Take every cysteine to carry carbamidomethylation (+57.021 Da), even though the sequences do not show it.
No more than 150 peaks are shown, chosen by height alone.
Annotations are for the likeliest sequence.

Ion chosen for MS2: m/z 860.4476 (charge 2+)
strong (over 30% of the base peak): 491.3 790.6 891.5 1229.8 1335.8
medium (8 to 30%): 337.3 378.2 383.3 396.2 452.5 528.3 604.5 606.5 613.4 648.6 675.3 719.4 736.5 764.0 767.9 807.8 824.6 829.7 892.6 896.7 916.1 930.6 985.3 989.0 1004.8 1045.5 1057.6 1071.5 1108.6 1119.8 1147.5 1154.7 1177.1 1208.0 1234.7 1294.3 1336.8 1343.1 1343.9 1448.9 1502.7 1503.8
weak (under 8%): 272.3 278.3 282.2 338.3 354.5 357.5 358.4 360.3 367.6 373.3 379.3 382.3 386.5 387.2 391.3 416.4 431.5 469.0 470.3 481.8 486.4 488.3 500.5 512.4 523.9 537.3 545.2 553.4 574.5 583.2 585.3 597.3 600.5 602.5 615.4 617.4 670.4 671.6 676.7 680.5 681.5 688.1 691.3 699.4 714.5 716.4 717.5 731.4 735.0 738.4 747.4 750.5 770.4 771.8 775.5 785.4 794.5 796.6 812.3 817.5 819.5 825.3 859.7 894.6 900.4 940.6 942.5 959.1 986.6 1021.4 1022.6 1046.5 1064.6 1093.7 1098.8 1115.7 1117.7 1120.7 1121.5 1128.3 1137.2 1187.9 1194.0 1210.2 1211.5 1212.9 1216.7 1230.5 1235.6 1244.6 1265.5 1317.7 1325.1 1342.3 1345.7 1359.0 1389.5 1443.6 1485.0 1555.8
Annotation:
- 378.2: y(3) +CAK
- 491.3: y(4) +I
- 604.5: y(5) +I
- 675.3: y(6) +A
- 790.6: y(7) +D
- 891.5: y(8) +T
- 1004.8: y(9) +L
- 1119.8: y(10) +D
- 1234.7: y(11) +D
- 1335.8: y(12) +T
- 1448.9: y(13) +I
- 272.3: b(3) +SAL
- 486.4: b(5) +IT
- 716.4: b(7) +DD
- 829.7: b(8) +L
- 930.6: b(9) +T
- 1045.5: b(10) +D
- 1229.8: b(12) +AI
- 1343.1: b(13) +I
- 1502.7: b(14) +C
- 360.3: y(3)-H2O
- 986.6: y(9)-H2O
- 1216.7: y(11)-H2O
- 379.3: y(3) 13C
- 717.5: b(7) 13C
- 892.6: y(8) 13C
- 1046.5: b(10) 13C
- 1120.7: y(10) 13C
- 1235.6: y(11) 13C
- 1336.8: y(12) 13C
- 1343.9: b(13) 13C
Top candidate: SALITDDLTDAIICAK (99%)
PTMs: only the fixed ones
Calculated monoisotopic mass: 1718.8761 Da
Precursor error: +2.7 ppm
Intensity explained: 45%
Bonds covered: 12 of 15
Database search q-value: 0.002
Protein match: Lysozyme-like protein 1 (LOC100517051, A0A8D0UA14)
Location: 99-114
Organism: Sus scrofa
Neutral mass: 1718.881 Da
Order not shown by the fragments: S1-L3, A15-K16

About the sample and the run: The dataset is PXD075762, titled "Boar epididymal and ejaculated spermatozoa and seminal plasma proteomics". Taxonomy: Sus scrofa domesticus. The sample: strain: Pietrain; material: epididymal spermatozoa; health: mature fertile; fraction: gel band 17; extract: SDS extraction, SDS-PAGE in-gel tryptic digest. Digestion was done with trypsin. Mass spectrometer LTQ Orbitrap Velos, fragmentation CID. Low-resolution MS/MS; allow 0.5 m/z on fragment masses.